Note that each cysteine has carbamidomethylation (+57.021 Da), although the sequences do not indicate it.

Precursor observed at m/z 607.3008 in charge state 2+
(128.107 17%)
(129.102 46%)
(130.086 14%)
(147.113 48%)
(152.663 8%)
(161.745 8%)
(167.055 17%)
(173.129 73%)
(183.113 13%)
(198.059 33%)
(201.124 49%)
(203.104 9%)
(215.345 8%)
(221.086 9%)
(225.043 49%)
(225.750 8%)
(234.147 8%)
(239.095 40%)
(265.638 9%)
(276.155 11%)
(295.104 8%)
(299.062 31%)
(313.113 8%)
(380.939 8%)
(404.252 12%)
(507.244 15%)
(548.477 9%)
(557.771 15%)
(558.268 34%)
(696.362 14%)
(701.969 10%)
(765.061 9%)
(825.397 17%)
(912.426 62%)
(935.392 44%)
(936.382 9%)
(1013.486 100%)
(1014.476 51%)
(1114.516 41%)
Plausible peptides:
1. VTTSEYEKEK (99%)
Formula: C52H84N12O21
Calculated mass: 1212.5874 Da
Mass error: -0.3 ppm
Matched intensity: 55%
Ion assignments: 1013.49 = y8+, 173.13 = a2+, 912.43 = y7+, 201.12 = b2+, 147.11 = y1+, 129.10 = y1-H2O+, 1114.52 = y9+, 825.40 = y6+, 507.24 = y8++, 557.77 = y9++, 696.36 = y5+, 130.09 = y1-NH3+, 183.11 = b2-H2O+, 404.25 = y3+, 276.16 = y2+, 203.10 = TT internal

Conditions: Sample: Homo sapiens. Sample conditions: strain: MCF7; material: cell line. Precursor fragmentation: HCD.